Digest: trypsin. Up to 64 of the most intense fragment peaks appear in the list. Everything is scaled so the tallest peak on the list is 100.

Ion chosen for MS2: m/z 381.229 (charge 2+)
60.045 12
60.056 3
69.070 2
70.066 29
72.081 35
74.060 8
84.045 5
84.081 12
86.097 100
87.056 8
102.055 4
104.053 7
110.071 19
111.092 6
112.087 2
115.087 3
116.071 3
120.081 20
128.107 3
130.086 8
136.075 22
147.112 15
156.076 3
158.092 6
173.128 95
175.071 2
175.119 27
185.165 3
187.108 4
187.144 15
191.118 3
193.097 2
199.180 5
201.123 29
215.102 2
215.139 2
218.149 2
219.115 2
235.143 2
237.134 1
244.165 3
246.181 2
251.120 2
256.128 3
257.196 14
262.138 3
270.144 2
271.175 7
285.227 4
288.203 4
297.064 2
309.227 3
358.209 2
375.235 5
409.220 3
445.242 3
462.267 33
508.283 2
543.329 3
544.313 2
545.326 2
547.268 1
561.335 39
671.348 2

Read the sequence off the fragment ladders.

From precursor m/z 381.229 and charge 2+, the neutral mass comes to 760.443 Da.

y ladder as read from the C-terminus, with water plus a proton (19.018) as the base:
y1 175.119: +156.101 = R
y2 288.203: +113.084 = L/I
y3 375.235: +87.032 = S
y4 462.267: +87.032 = S
y5 561.335: +99.068 = V
Remaining mass between the last y ion and MH+: 200.12 = possibly L/I + S, or T + V

The steps fix (200.12 Da)VSSLR, where a mass stands for residues that they leave open. I and L are not distinguished.

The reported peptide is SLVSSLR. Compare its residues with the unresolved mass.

200.12: SL, 200.116 by calculation
Its calculated mass is 760.444 Da, and the precursor gives 760.443.

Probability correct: 0.95
Peak assignments:
60.045	a1
72.081	immonium V
86.097	immonium L/I
112.087	immonium R-NH3
158.092	y1-NH3
173.128	a2
175.071	SS internal
175.119	y1
187.108	VS internal
201.123	b2
271.175	y2-NH3
288.203	y2
358.209	y3-NH3
375.235	y3
445.242	y4-NH3
462.267	y4
543.329	y5-H2O
544.313	y5-NH3
561.335	y5